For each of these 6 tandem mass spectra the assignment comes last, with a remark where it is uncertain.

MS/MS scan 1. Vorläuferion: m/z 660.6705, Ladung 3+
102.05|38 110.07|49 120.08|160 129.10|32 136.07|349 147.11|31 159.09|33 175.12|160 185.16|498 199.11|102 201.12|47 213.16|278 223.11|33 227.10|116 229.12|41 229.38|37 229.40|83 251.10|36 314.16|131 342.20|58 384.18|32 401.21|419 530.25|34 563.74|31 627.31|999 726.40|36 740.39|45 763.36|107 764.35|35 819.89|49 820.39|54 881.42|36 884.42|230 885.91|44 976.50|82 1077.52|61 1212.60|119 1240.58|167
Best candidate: IVELAEALDTYIPEPER with a sodium ion in place of a proton (+21.982 Da); the site is not settled
How sure: 90%
Interpreted peaks: {"102.05": "Imm-E", "136.07": "Imm-Y", "175.12": "y1", "185.16": "a2", "199.11": "PE-28 internal", "201.12": "VE-28 internal", "213.16": "b2", "227.10": "PE internal", "229.12": "VE internal", "314.16": "y5^2", "342.20": "b3", "384.18": "y3-17", "401.21": "y3", "530.25": "y4", "627.31": "y5", "726.40": "b7", "740.39": "y6", "763.36": "y13^2", "819.89": "y14^2", "820.39": "y14^2 13C", "884.42": "y15^2", "976.50": "b9", "1077.52": "b10", "1212.60": "a11", "1240.58": "b11"}

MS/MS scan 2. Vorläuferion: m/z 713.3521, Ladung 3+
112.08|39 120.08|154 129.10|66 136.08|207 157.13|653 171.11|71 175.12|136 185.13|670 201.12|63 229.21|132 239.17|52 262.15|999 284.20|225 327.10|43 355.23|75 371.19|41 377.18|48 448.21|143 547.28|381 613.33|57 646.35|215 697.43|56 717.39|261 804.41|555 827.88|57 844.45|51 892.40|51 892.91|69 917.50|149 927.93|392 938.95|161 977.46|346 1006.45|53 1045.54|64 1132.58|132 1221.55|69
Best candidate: AIVAEVNEAASGALSAVVADSR plus a calcium ion in place of two protons (+37.947 Da), site not determined
How sure: 90%
Interpreted peaks: {"157.13": "a2", "171.11": "VA internal", "175.12": "y1", "185.13": "b2", "201.12": "LS internal", "262.15": "y2", "284.20": "b3", "355.23": "b4", "377.18": "y3", "448.21": "y4", "547.28": "y5", "646.35": "y6", "717.39": "y7", "804.41": "y8", "827.88": "y17^2", "892.40": "y18^2", "917.50": "y9", "927.93": "y19^2", "977.46": "y20^2", "1006.45": "b10", "1045.54": "y11", "1132.58": "y12", "1221.55": "b13"}

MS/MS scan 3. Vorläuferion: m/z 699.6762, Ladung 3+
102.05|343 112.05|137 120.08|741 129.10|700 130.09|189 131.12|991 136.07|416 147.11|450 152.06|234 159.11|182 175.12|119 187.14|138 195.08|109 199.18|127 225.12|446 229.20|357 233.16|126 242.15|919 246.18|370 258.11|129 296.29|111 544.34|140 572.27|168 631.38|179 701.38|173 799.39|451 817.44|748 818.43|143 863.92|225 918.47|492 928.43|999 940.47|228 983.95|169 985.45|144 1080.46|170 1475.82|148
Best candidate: LQEEIANMEVTGESGAGLVK, carrying a sodium ion in place of a proton (+21.982 Da) at an undetermined site
How sure: 90%
Interpreted peaks: {"102.05": "Imm-E", "129.10": "y1-18", "130.09": "y1-17", "147.11": "y1", "225.12": "b2-17", "242.15": "b2", "246.18": "y2", "258.11": "QE internal", "544.34": "y6", "631.38": "y7", "799.39": "y16^2", "817.44": "y9", "863.92": "y17^2", "918.47": "y10", "928.43": "y18^2", "983.95": "y19-17^2", "1080.46": "b9"}

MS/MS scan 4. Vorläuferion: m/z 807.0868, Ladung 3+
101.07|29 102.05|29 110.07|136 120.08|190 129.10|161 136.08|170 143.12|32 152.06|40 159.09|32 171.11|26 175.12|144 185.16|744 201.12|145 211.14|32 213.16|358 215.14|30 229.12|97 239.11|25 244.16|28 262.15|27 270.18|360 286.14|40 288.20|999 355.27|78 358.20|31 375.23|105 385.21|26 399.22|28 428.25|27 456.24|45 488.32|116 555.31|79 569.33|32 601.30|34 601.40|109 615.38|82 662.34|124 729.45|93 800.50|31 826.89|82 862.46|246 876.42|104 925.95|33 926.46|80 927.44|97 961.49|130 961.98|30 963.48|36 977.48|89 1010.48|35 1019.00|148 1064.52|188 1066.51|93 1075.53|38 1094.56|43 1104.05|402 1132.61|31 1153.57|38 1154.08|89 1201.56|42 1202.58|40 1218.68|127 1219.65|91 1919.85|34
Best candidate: unassigned

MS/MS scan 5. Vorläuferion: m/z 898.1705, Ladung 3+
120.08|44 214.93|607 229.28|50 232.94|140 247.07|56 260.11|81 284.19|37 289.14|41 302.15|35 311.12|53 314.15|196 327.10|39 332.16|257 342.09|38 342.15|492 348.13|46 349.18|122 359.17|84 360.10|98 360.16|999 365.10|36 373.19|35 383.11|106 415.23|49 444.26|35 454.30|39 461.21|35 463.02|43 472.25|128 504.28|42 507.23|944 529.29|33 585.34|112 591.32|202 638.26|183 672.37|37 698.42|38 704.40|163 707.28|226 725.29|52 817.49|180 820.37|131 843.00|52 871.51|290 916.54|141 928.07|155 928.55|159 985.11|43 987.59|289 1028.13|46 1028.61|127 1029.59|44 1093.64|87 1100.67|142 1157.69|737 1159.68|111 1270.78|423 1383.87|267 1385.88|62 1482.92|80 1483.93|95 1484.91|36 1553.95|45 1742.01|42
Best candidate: [+27.9949]-MSLFMSLIGMAVLLGIAVLLSSNRK
How sure: 90%
Interpreted peaks: {"120.08": "Imm-F", "247.07": "b2", "260.11": "GMA internal", "284.19": "LIG internal", "302.15": "IGM internal", "332.16": "a3", "342.15": "b3-18", "359.17": "GMAV internal", "360.16": "b3", "373.19": "IGMA internal", "415.23": "LIGM internal", "504.28": "y4", "507.23": "b4", "591.32": "y5", "638.26": "b5", "704.40": "y6", "707.28": "b6-18", "725.29": "b6", "817.49": "y7", "820.37": "b7-18", "843.00": "y16^2", "871.51": "y17^2", "916.54": "y8", "928.07": "y18^2", "987.59": "y9", "1028.13": "y20^2", "1093.64": "y21^2", "1100.67": "y10", "1157.69": "y11", "1270.78": "y12", "1383.87": "y13", "1482.92": "y14", "1483.93": "y14 13C", "1553.95": "y15", "1742.01": "y17"}

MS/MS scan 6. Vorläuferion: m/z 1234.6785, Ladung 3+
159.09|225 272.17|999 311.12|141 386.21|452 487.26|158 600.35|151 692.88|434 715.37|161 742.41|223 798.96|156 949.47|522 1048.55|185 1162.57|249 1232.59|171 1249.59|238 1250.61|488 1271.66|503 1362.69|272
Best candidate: IPDPAILFFWALVIVWVSSALLSNVSFDLTNPR at M+1
How sure: 90%
Interpreted peaks: {"159.09": "Imm-W", "272.17": "y2", "386.21": "y3", "487.26": "y4", "600.35": "y5", "715.37": "y6", "949.47": "y8", "1048.55": "y9", "1162.57": "y10", "1232.59": "y11-17", "1271.66": "b11", "1362.69": "y12"}

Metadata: Sample origin: Vibrio cholerae O1 biovar El Tor str. N16961. Co-immunoprecipitation proteomics to identify proteins binding the small protein VcdP in Vibrio cholerae. Wild-type cells carrying an empty vector control or a SPA-tagged VcdP over-expression plasmid were pulled down with anti-FLAG antibody, in three replicates each. Anti-FLAG co-immunoprecipitation from mid-log LB cultures; SP3 cleanup, reduction, alkylation, trypsin digestion; nanoLC on Acclaim PepMap C18 (50 cm) coupled to Q Exactive Plus; Proteome Discoverer SequestHT search. Experimental condition: material: cell lysate immunoprecipitate; genotype: wild type with empty vector control; treatment: anti-FLAG pull-down; medium: LB; time: mid-log phase. Digestion of the proteins employed trypsin. Instrument: Q Exactive Plus, HCD.